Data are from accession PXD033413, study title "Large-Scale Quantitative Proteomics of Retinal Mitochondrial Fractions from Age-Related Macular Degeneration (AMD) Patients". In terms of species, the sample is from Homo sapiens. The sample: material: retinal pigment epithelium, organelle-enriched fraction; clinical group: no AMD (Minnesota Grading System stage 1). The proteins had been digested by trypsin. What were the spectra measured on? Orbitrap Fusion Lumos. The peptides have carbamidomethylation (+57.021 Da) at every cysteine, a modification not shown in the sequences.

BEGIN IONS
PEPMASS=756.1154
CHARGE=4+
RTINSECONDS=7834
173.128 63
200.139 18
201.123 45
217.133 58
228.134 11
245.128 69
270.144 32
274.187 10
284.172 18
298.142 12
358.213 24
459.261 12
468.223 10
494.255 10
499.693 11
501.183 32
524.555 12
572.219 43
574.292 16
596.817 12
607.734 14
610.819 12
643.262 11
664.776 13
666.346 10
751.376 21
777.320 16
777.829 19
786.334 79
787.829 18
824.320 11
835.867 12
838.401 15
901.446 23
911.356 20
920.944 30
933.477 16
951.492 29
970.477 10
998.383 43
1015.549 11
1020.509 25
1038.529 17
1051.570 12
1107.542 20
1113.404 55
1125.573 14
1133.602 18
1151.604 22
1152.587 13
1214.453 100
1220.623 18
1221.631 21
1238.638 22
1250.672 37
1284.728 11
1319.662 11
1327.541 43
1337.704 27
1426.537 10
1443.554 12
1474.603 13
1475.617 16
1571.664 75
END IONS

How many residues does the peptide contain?
27 residues.

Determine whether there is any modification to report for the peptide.
None to report.

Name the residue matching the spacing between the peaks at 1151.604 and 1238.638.
Between the peaks lies a gap of 87.034, matching serine (S), for which the residue mass is 87.032.

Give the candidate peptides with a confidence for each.
LSSIDGLHQISSIVPFLTDSSCCGYHK - high, 98%

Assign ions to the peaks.
a(2) = 173.13 | b(2) = 201.12 | int(PF-28) = 217.13 | int(PF) = 245.13 | b(3)-18 = 270.14 | y(2) = 284.17 | int(PFL) = 358.21 | int(PFLT) = 459.26 | y(8)^2+ = 499.69 | y(13)^3+ = 524.56 | y(10)^2+ = 607.73 | b(12)-18^2+ = 610.82 | y(13)-18^2+ = 777.32 | y(13)-17^2+ = 777.83 | y(13)^2+ = 786.33 | y(6) = 824.32 | y(14)^2+ = 835.87 | y(7) = 911.36 | b(9)-18 = 933.48 | b(9) = 951.49 | y(8) = 998.38 | y(9) = 1113.40 | b(11)-18 = 1133.60 | b(11) = 1151.60 | y(10) = 1214.45 | b(12)-18 = 1220.62 | b(12)-18 isotope = 1221.63 | b(12) = 1238.64 | y(11) = 1327.54 | y(12) = 1474.60 | y(12) isotope = 1475.62 | y(13) = 1571.66

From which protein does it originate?
Protein sel-1 homolog 3 (SEL1L3, Q68CR1), residues 545 to 571.

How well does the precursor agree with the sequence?
Theoretical m/z 756.1166; mass error -1.6 ppm.